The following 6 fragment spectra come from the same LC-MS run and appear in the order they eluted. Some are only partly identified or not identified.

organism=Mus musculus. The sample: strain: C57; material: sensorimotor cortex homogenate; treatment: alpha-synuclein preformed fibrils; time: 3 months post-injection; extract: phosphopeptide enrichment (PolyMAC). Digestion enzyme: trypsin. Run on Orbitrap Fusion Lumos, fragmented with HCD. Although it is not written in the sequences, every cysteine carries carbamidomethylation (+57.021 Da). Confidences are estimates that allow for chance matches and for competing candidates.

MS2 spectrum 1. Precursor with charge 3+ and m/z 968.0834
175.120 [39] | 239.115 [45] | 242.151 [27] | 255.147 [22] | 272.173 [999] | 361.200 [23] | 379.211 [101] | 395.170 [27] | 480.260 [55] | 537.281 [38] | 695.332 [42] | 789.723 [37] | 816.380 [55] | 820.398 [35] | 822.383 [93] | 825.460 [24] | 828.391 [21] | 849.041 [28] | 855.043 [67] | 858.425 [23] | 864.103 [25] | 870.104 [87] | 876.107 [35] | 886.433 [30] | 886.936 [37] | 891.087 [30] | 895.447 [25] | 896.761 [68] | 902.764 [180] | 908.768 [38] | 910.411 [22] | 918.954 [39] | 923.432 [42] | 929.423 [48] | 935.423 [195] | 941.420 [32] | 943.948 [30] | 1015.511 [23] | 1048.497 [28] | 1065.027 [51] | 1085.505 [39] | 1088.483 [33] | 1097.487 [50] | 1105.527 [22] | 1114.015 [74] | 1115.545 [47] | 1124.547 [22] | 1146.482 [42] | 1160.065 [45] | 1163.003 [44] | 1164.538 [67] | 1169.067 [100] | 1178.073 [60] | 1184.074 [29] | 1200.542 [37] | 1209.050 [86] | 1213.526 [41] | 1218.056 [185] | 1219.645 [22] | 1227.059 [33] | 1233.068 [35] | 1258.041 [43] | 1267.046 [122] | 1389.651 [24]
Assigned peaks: 175.12: y1 | 239.12: int HT | 242.15: b2 | 255.15: y2-NH3 | 272.17: y2 | 361.20: b3-H2O | 379.21: b3 | 480.26: b4 | 537.28: b5 | 695.33: b14-H3PO4^2 | 820.40: b8 | 825.46: y7-H3PO4 | 923.43: y7 | 935.42: b9 | 941.42: b18-H3PO4^2 | 1163.00: y21-H3PO4^2 | 1164.54: b12 | 1213.53: y22-H3PO4^2 | 1267.05: b23-H3PO4^2 | 1389.65: b14-H3PO4
Proposed sequence: LQHTGPADDGATRS(+79.97)PS(+79.97)IDS(+79.97)IQKDPR, 80%

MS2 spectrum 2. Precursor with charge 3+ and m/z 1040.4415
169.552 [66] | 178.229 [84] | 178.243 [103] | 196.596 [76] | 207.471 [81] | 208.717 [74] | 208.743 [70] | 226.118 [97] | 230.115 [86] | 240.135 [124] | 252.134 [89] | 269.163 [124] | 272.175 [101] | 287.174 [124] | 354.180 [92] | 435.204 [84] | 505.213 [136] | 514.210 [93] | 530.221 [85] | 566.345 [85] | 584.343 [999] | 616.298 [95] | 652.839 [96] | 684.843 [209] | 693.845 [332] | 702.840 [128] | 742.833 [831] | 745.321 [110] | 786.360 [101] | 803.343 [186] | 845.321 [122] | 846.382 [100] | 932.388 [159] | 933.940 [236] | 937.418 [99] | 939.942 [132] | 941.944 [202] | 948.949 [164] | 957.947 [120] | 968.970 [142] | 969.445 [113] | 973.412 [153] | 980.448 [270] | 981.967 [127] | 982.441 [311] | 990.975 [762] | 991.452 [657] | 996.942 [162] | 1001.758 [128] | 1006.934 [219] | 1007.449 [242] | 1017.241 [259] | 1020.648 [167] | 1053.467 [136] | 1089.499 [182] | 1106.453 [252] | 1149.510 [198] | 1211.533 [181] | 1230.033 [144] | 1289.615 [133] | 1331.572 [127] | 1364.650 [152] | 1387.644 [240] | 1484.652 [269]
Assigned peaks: 230.12: int GAT | 354.18: b5-H2O | 505.21: int PPYM(+15.99) | 514.21: b6-H2O | 584.34: y5 | 693.85: y13-H3PO4^2 | 742.83: y13^2 | 786.36: y14^2 | 957.95: y18-H3PO4^2 | 973.41: b10-H2O | 980.45: y9 | 1006.93: y18^2 | 1007.45: prec-H3PO4^3 | 1106.45: b11 | 1230.03: y22^2 | 1289.62: y12-H3PO4 | 1484.65: y13
Proposed sequence: GGSLGCQTETDPDTQSPPYM(+15.99)GATS(+79.97)PPKDK at M+1, 80% or GGSLGCQTETDPDTQSPPYM(+15.99)GAT(+79.97)SPPKDK at M+1, 5%
These differ only in where the modification sits.

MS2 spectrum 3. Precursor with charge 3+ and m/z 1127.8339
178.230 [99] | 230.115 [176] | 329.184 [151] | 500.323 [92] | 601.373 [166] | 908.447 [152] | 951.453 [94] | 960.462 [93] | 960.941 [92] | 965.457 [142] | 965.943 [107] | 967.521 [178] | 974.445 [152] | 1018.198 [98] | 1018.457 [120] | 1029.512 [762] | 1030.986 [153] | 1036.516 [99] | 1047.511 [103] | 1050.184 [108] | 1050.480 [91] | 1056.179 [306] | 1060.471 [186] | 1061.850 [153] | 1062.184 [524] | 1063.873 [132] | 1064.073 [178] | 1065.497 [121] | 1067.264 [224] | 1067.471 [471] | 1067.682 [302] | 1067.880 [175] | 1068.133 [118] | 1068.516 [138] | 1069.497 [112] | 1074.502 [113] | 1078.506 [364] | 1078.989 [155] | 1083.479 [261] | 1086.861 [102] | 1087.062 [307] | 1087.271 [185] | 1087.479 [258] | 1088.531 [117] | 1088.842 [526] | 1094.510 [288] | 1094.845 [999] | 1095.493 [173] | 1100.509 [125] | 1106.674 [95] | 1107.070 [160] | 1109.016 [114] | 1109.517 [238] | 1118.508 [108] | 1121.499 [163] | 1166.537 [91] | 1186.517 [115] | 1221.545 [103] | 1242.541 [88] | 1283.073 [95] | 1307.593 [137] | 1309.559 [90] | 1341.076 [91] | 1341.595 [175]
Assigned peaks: 230.12: b3 | 329.18: b4 | 601.37: y5 | 908.45: b9 | 967.52: y9-H3PO4 | 974.45: b18^2 | 1030.99: b19^2 | 1036.52: b10 | 1065.50: y9 | 1074.50: b20^2 | 1094.51: prec-H3PO4^3 | 1094.85: prec-H3PO4^3 13C | 1109.02: b21-H3PO4^2 | 1109.52: b21-H3PO4^2 13C | 1121.50: prec-NH3^3 | 1221.55: y11-H3PO4 | 1341.08: b25-H3PO4^2
Proposed sequence: SAAVLEEHAQEDTAQETHLSS(+79.97)PAES(+79.97)PQKTK at M+2, 85%

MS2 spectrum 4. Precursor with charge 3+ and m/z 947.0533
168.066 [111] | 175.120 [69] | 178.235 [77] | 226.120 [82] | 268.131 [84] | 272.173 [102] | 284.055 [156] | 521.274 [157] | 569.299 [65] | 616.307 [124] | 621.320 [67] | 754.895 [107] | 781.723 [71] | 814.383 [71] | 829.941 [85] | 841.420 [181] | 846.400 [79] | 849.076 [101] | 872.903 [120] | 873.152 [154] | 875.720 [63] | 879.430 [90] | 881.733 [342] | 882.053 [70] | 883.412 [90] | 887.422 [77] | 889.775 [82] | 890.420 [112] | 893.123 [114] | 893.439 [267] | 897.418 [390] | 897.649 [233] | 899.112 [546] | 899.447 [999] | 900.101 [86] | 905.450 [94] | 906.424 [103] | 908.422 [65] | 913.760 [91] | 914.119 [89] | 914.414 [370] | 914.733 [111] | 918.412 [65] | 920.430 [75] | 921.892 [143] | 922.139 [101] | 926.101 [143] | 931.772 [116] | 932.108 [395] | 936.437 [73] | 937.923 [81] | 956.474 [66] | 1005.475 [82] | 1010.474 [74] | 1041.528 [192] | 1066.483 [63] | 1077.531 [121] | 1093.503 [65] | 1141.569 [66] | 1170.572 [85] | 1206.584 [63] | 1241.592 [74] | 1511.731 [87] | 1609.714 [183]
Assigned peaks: 175.12: y1 | 521.27: y9^2 | 616.31: y5 | 621.32: y11^2 | 754.90: y14^2 | 872.90: y16-H3PO4^2 | 921.89: y16^2 | 1041.53: y9 | 1170.57: y10
Proposed sequence: S(+79.97)PLKESCDS(+79.97)S(+79.97)PGLAEPEAKPQESR, 70% or SPLKES(+79.97)CDS(+79.97)S(+79.97)PGLAEPEAKPQESR, 10%
These differ only in where the modification sits.

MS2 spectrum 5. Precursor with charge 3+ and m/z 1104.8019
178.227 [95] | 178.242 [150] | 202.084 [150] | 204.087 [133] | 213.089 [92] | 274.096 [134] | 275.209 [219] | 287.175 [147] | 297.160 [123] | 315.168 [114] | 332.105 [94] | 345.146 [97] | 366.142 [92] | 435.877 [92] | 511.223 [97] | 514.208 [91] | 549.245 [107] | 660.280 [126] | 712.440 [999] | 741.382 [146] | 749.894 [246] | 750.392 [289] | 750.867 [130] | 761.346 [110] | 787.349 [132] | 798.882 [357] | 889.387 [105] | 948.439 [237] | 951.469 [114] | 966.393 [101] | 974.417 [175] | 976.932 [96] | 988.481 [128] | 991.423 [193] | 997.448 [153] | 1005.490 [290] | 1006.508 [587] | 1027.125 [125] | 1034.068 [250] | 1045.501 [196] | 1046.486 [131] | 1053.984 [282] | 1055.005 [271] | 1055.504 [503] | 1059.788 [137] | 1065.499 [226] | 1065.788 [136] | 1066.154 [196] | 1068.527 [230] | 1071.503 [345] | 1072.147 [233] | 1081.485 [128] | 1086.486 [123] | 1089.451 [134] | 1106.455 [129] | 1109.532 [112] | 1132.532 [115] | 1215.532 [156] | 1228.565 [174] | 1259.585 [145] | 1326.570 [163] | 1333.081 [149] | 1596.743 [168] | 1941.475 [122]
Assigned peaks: 202.08: b3 | 275.21: y2 | 287.18: a4 | 297.16: b4-H2O | 315.17: b4 | 514.21: b6-H2O | 660.28: b7 | 712.44: y6 | 749.89: y14-H3PO4^2 | 750.39: y14-H3PO4^2 13C | 798.88: y14^2 | 991.42: b10 | 1053.98: y19-H3PO4^2 | 1106.46: b11
Proposed sequence: GGSLGCQTETDPDTQS(+79.97)PPYMGATS(+79.97)PPKDKK at M+2, 65% or GGSLGCQTETDPDT(+79.97)QSPPYMGATS(+79.97)PPKDKK at M+2, 5% or GGSLGCQTETDPDTQS(+79.97)PPY(+79.97)MGATSPPKDKK at M+2, 5% or GGSLGCQTETDPDTQS(+79.97)PPYMGAT(+79.97)SPPKDKK at M+2, 5%
These differ only in where the modification sits.

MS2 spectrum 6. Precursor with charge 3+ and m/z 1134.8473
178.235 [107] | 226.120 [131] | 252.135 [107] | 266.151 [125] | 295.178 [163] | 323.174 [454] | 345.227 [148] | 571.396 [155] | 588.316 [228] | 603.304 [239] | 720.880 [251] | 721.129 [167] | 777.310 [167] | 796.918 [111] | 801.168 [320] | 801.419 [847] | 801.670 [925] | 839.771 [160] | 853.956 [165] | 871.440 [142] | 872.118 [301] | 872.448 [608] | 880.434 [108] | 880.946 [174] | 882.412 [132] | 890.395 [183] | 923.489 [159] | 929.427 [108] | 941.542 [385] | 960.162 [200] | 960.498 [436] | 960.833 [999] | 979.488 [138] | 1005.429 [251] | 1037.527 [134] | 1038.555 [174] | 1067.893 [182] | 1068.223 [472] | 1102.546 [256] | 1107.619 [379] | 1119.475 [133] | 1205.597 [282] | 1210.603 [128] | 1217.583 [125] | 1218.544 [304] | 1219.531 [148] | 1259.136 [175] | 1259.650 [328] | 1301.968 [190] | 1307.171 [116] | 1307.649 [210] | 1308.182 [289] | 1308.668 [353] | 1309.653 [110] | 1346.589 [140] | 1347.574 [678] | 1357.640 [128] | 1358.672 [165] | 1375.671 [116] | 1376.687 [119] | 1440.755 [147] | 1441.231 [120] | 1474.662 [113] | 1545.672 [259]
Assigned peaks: 345.23: y3 | 571.40: y5 | 603.30: y11^2 | 777.31: b7 | 880.43: y17-H3PO4^2 | 890.40: b8 | 929.43: y17^2 | 941.54: y9 | 979.49: y19-H3PO4^2 | 1107.62: y11-H3PO4 | 1205.60: y11 | 1346.59: b13 | 1375.67: y13-H2O
Proposed sequence: RDTSSN(+0.98)DINGGVEPTPST(+79.97)VSTPS(+79.97)PSADLLGLR at M+1, 90%